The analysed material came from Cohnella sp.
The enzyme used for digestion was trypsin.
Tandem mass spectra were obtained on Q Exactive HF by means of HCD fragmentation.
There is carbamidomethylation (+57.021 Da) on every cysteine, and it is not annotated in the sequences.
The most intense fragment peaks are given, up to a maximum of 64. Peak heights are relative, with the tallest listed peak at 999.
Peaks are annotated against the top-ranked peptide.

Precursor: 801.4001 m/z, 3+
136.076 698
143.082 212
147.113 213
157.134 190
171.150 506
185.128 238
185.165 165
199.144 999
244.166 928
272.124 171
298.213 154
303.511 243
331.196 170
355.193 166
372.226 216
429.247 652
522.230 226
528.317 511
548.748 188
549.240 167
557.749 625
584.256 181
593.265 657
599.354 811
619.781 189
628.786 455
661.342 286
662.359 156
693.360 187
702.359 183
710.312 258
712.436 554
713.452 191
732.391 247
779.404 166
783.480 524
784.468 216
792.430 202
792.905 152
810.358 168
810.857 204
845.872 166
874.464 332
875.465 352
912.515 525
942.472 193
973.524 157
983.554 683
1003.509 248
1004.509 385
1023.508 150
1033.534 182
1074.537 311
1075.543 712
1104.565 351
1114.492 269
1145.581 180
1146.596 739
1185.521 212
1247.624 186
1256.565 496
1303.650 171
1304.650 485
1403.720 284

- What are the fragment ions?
  147.113 is y(1) +K, 244.166 is y(2) +P, 372.226 is y(3) +Q, 429.247 is y(4) +G, 528.317 is y(5) +V, 599.354 is y(6) +A, 712.436 is y(7) +L, 783.480 is y(8) +A, 912.515 is y(9) +E, 983.554 is y(10) +A, 143.082 is b(2) +AA, 522.230 is b(12)^2, 1114.492 is b(13) +A, 557.749 is b(13)^2, 1185.521 is b(14) +A, 593.265 is b(14)^2, 1256.565 is b(15) +A, 628.786 is b(15)^2, 710.312 is b(16)^2 +Y, 810.358 is b(18)^2 +AE, 845.872 is b(19)^2 +A, 548.748 is b(13)-H2O^2, 549.240 is b(13)-NH3^2, 584.256 is b(14)-H2O^2, 619.781 is b(15)-H2O^2, 157.134 is internal-AL-CO, 185.128 is internal-AL, 272.124 is internal-AEA, 136.076 is immonium Y, 810.857 is b(18)^2 13C

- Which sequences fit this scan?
  AASGADAGRNDGAAAYAEALAVGQPK
Confidence: near certain
Also possible: nothing close

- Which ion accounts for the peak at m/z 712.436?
  Peak at m/z 712.436, assigned y(7): the last 7 residues (LAVGQPK), charge 1+.

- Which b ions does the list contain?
  b2, b12, b13, b14, b15, b16, b18 and b19.

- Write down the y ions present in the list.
  y1, y2, y3, y4, y5, y6, y7, y8, y9 and y10.